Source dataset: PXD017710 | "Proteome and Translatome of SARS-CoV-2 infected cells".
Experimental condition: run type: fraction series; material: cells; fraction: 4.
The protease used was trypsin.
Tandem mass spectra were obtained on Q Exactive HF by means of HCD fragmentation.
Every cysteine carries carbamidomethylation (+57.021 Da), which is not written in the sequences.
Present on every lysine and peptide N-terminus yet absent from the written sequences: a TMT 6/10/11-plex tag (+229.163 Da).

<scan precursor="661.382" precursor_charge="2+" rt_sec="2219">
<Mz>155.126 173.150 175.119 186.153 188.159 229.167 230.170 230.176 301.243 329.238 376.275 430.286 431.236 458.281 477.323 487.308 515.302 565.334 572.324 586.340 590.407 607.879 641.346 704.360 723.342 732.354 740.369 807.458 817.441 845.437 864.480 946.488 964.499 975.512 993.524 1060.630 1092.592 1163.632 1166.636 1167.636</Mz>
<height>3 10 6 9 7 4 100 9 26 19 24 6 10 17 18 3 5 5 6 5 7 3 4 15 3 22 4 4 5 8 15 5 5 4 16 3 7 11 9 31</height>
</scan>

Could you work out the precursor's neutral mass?
The neutral mass is 1320.749 Da, from (m/z − 1.00728) × 2.

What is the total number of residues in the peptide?
8 residues.

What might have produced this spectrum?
{"VEGGCITK": "85%", "VEGGCLTK": "15%"}
These differ only by I and L, which have the same mass.

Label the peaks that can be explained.
cleaved tag 230.17; a1 301.24; y1 376.28; b5 732.35; b1 329.24; y2 477.32; b2 458.28; y7 993.52; y6 864.48; a5 704.36; b6 845.44; y3 590.41; b4 572.32; a2 430.29; a6 817.44; b3 515.30; b7 946.49; y5 807.46; y7-H2O 975.51; a3 487.31